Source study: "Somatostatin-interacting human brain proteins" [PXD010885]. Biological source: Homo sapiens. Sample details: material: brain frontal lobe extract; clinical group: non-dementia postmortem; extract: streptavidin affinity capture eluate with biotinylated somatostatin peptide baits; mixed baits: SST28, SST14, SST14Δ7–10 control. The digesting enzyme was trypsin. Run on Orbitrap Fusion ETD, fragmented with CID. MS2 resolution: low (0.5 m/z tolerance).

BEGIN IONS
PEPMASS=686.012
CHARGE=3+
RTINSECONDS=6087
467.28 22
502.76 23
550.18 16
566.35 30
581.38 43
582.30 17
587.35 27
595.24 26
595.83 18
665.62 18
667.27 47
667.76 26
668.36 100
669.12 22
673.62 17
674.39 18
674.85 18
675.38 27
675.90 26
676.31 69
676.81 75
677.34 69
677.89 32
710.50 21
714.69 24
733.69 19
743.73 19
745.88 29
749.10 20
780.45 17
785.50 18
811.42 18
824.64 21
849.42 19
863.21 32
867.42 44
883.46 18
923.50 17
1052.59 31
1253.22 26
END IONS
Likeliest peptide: (+304.21)-IEYNVEHSVDYVER (near certain)
Modified residues: an iTRAQ 8-plex tag on the N-terminus
Chemical formula: C84[13C]7H138N23[15N]O30
Theoretical neutral mass: 2055.0216 Da
Matched intensity: 22%
Bond coverage: 6 of 13
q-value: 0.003
Protein's organism: Homo sapiens
Measured neutral mass: 2055.014 Da
Stretches of unproven order: I1-Y3, N4-V5, V9-D10, Y11-R14
Fragment annotation:
566.35: y_4
780.45: y_6
867.42: y_7
502.76: y_8++
710.50: b_3
923.50: b_5
1052.59: b_6
595.24: b_7++
745.88: b_10++
849.42: y_7-H2O